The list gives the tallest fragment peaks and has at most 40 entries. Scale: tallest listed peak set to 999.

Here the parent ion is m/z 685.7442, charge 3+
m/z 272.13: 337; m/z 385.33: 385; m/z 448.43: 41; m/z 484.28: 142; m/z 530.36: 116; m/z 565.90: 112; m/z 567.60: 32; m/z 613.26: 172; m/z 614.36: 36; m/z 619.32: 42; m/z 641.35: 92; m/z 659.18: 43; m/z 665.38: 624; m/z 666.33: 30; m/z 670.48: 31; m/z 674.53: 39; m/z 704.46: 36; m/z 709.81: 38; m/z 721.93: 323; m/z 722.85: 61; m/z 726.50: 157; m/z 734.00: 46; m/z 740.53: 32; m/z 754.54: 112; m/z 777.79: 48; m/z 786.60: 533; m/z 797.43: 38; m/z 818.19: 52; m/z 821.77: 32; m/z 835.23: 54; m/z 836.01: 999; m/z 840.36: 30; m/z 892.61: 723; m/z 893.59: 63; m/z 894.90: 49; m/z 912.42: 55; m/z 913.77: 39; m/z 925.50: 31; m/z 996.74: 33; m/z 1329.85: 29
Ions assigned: 272.13 (y2); 385.33 (y3); 484.28 (y4); 613.26 (y5); 726.50 (y6); 797.43 (y7); 925.50 (y8); 996.74 (y9); 641.35 (b4); 754.54 (b5); 912.42 (b7); 530.36 (b8^2); 565.90 (b9^2); 1329.85 (b11); 665.38 (b11^2); 721.93 (b12^2); 786.60 (b13^2); 836.01 (b14^2); 892.61 (b15^2); 614.36 (y5+i)
Peptide: [TMT6plex]-GQLIISAFAQALEVIPR - 99%
Modified residues: a TMT 6/10/11-plex tag on the N-terminus
Elemental formula: C92[13C]4H160N23[15N]O25
Calculated mass: 2054.2091 Da
Error: +0.8 ppm
Share of listed intensity explained: 86%
Cleavages seen: 11 of 16
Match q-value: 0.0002
Protein match: T-complex protein 1 subunit eta (PAPYR_10108, A0ABQ8U6R9)
Position in protein: 409-425
Organism: Paratrimastix pyriformis
Precursor neutral mass: 2054.211 Da
Order taken from the database: G1-I4, S6-A7, P16-R17

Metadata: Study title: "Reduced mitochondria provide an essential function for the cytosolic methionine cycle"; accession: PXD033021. The sample derives from Paratrimastix pyriformis. Experimental condition: material: cells; tmt channels: differential centrifugation subcellular fractions (LOPIT). For digestion, trypsin was used. MS/MS on Orbitrap Fusion, fragmentation by CID. Expect fragment mass errors of up to 0.5 m/z.